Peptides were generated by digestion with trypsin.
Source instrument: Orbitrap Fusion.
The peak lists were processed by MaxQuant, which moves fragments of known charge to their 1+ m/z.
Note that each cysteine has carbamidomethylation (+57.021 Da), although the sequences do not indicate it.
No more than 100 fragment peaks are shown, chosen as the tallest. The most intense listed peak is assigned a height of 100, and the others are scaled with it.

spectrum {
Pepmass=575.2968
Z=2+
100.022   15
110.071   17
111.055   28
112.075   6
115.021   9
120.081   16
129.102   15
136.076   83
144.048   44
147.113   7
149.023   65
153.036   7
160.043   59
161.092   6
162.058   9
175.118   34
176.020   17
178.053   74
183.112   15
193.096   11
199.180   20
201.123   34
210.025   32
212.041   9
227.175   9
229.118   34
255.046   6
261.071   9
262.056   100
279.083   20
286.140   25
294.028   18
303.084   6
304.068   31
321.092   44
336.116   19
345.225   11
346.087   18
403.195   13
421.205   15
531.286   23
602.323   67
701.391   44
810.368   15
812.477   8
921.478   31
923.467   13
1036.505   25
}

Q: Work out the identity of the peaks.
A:
- y1, 175.12
- y3, 345.23
- y5, 531.29
- y6, 602.32
- y7, 701.39
- y9, 921.48
- y10, 1036.51
- b2, 229.12
- b3, 286.14
- a2, 201.12
- internal DGY, 336.12
- imm(Y), 136.08

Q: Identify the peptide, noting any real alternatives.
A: LDGYVAGEGLR
Conf.: secure

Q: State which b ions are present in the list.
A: b2 and b3.

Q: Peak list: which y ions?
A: y1, y3, y5, y6, y7, y9 and y10.